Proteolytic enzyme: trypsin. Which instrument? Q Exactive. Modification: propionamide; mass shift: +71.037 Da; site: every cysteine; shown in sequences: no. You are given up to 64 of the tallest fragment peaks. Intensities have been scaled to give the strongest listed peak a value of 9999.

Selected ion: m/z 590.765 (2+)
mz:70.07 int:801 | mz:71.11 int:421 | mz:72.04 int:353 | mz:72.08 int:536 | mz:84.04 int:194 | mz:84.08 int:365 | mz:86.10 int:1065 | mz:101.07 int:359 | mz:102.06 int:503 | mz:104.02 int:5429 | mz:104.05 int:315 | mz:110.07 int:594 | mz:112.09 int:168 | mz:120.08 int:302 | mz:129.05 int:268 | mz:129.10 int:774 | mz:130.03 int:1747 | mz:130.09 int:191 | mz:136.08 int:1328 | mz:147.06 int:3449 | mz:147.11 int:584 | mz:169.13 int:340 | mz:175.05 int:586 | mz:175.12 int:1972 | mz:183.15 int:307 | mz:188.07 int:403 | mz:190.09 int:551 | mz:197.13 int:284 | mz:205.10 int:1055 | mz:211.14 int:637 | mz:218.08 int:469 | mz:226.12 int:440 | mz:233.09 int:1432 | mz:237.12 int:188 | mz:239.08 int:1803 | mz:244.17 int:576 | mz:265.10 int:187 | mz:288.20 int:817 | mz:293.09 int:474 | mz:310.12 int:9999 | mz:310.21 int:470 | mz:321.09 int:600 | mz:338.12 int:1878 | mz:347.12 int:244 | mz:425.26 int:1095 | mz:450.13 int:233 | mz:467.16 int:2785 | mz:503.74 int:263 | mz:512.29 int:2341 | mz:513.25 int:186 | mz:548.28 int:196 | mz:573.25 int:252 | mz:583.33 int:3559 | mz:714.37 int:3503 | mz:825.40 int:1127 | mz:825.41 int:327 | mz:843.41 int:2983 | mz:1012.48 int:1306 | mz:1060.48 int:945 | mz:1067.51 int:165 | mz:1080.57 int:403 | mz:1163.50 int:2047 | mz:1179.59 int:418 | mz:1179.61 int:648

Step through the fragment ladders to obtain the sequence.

The precursor appears at m/z 590.765 with charge 2+; its neutral mass is 1179.515 Da.

Start at 19.018 (water plus a proton) and follow the y series from the C-terminus:
y1 175.12: +156.10 = R
y2 288.20: +113.08 = L/I
y3 425.26: +137.06 = H
y4 512.29: +87.03 = S
y5 583.33: +71.04 = A
y6 714.37: +131.04 = M
y7 843.41: +129.04 = E
Whole peptide (MH+) minus the last y ion: 337.11 = a gap (could be C(+71.04) + Y, in either order)

Take a proton (1.007) as the start and read the b series from the N-terminus:
b2 338.12: +337.11 = a gap (could be C(+71.04) + Y, in either order)
b3 467.16: +129.04 = E

These steps get as far as [gap 337.11]EMASHLR, leaving the gaps open. L stands for leucine or isoleucine, which have the same mass.

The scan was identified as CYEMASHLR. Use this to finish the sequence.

Gap 337.11 -> C(+71.04)Y (337.110)
Total: 1179.516 Da calculated, 1179.515 Da from the precursor.

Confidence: firm, 99%
Explained peaks:
310.12 → a2
583.33 → y5
714.37 → y6
147.06 → a1
843.41 → y7
467.16 → b3
512.29 → y4
175.12 → y1
338.12 → b2
136.08 → immonium Y
425.26 → y3
86.10 → immonium L/I
288.20 → y2
110.07 → immonium H
102.06 → immonium E
825.41 → y7-H2O
104.05 → immonium M
503.74 → y8 2+
84.04 → immonium E-H2O
112.09 → immonium R-NH3